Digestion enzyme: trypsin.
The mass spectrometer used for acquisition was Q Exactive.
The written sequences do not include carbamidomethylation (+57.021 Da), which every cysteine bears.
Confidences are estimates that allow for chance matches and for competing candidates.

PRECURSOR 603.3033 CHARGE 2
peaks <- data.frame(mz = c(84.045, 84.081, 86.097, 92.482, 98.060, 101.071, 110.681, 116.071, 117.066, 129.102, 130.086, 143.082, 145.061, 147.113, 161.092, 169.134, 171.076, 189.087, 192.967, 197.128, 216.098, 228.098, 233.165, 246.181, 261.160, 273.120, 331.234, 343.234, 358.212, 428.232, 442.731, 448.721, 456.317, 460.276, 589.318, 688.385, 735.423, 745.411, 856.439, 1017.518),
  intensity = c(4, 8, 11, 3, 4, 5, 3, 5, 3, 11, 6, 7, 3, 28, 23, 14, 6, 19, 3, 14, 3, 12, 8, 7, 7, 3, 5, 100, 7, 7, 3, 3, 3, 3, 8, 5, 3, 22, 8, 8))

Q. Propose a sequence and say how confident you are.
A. TSGSQGVEEALK
Est. probability: 99%
Other candidates: none

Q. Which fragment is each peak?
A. 147.113 (y1+), 161.092 (a2+), 745.411 (y7+), 189.087 (b2+), 228.098 (b3-H2O+), 129.102 (y1-H2O+), 86.097 (imm L/I), 84.081 (imm K-NH3), 589.318 (y5+), 856.439 (y8-NH3+), 1017.518 (y10+), 428.232 (y8-H2O++), 130.086 (y1-NH3+), 171.076 (b2-H2O+), 688.385 (y6+), 101.071 (imm Q), 331.234 (y3+), 84.045 (imm E-H2O), 145.061 (int(SG)), 117.066 (int(SG-CO)), 460.276 (y4+), 216.098 (int(SQ)), 273.120 (int(GSQ))

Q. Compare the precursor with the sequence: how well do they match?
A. Calculated m/z 603.3040 implies an error of -1.2 ppm.

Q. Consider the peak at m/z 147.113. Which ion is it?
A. The m/z 147.113 peak is y1+, meaning the last residue (K), charge 1+.

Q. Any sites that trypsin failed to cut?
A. Zero.

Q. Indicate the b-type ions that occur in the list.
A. b2.